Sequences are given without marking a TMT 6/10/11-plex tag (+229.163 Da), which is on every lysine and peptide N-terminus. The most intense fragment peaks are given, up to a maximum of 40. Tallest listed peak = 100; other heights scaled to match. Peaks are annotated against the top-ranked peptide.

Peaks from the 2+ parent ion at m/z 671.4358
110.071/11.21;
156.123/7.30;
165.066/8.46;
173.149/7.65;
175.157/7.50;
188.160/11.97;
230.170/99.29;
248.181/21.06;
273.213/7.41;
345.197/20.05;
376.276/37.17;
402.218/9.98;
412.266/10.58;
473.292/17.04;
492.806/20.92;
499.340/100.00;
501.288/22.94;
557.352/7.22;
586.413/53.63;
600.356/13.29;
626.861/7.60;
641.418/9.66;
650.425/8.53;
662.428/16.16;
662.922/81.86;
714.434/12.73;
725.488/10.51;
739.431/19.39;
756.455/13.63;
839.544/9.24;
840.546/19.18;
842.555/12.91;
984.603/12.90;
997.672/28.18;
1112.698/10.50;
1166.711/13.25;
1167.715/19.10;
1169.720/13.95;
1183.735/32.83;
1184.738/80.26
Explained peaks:
* 376.276 = y(1) +K
* 586.413 = y(3) +PL
* 997.672 = y(7)
* 499.340 = y(7)²⁺
* 345.197 = b(1) +D
* 402.218 = b(2) +G
* 501.288 = b(3) +V
* 600.356 = b(4) +V
* 756.455 = b(5) +R
* 725.488 = y(4)-NH3
* 739.431 = b(5)-NH3
* 473.292 = a(3)
* 662.428 = prec-H2O²⁺
* 662.922 = prec-NH3²⁺
* 412.266 = internal GVVR
* 230.170 = intact tag
Putative peptide: DGVVRPLK (prob. 99%)
Mods: only the fixed ones; Elemental formula: C55[13C]8H110N14[15N]2O15; Monoisotopic mass: 1340.8546 Da; Explained intensity: 60%; Cleavages seen: 6 of 7; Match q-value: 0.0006; Protein: Fatty acid synthase (FASN, P49327); Location: 1820-1827; Protein's organism: Homo sapiens; Precursor neutral mass: 1340.857 Da; Order taken from the database: P6-L7

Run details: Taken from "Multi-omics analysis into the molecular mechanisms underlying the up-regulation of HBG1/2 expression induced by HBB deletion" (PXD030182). organism=Homo sapiens. The sample: strain: HUDEP2; material: cells; mixed conditions: wild type and HBB knockout. Cleaved with trypsin. Instrument = LTQ Orbitrap; fragmentation = HCD.